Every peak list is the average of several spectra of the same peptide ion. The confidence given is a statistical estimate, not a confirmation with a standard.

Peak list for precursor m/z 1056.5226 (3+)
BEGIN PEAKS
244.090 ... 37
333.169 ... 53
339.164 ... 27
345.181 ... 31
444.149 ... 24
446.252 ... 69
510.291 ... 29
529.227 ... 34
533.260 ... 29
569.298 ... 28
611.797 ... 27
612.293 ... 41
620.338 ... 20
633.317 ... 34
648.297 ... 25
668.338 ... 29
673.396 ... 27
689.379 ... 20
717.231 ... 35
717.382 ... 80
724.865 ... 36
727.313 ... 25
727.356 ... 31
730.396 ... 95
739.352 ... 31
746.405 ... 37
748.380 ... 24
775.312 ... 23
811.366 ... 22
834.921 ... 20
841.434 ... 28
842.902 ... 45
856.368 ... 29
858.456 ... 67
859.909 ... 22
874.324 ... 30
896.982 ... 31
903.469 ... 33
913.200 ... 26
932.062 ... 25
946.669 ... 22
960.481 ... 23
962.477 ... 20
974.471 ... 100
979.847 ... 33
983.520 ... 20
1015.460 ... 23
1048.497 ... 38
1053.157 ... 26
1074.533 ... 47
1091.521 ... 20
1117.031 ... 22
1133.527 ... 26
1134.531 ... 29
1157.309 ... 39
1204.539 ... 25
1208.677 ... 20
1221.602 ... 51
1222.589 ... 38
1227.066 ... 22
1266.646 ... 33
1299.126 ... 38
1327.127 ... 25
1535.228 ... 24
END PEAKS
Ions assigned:
333.17: y3
446.25: y4
533.26: b5
673.40: y6
689.38: a7
717.38: b7
724.87: y13^2+
730.40: y7
841.43: y8-NH3
858.46: y8
903.47: b8
960.48: b9
1074.53: y10
1204.54: y11-NH3
1221.60: y11
1222.59: y11 iso1
Call: VYVGNLAWGVDN[+0.9840]STLENLFSEQGQVLDAK 55% / VYVGNLAWGVDNSTLEN[+0.9840]LFSEQGQVLDAK 35%
Positional isomers that this scan does not fully resolve.

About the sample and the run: Material from Zea mays was analysed. Method used for fragmentation: CID.